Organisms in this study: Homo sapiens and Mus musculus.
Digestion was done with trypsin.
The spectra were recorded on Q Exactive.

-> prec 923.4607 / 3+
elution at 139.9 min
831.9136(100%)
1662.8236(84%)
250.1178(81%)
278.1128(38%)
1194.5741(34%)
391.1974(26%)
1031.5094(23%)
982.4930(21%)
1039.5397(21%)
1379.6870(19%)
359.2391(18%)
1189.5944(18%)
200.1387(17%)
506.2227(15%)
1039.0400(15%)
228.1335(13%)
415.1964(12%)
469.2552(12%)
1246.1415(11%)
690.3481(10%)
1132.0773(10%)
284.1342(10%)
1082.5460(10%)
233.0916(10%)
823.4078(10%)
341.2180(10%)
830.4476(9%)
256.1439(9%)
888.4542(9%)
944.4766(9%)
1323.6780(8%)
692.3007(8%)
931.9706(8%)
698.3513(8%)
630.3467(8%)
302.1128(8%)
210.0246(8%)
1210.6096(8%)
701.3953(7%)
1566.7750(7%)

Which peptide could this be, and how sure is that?
NYLDWLTSIPWGKYSNENLDLAR
Conf.: secure, 99%

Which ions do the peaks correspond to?
| m/z | ion |
|---|---|
| 831.9136 | y14++ |
| 1662.8236 | y14 |
| 250.1178 | a2 |
| 278.1128 | b2 |
| 1194.5741 | y10 |
| 391.1974 | b3 |
| 1031.5094 | y9 |
| 982.4930 | y17++ |
| 1039.5397 | y18++ iso1 |
| 1379.6870 | y12 |
| 359.2391 | y3 |
| 1189.5944 | y20++ |
| 200.1387 | int. NL-CO |
| 506.2227 | b4 |
| 1039.0400 | y18++ |
| 228.1335 | int. NL |
| 415.1964 | int. LDW |
| 469.2552 | int. PWGK |
| 1246.1415 | y21++ |
| 690.3481 | y12++ |
| 1132.0773 | y19++ |
| 823.4078 | y14-NH3++ |
| 888.4542 | y15++ |
| 944.4766 | y8 |
| 692.3007 | b5 |
| 931.9706 | y16++ |
| 302.1128 | int. DW |
| 701.3953 | y6 |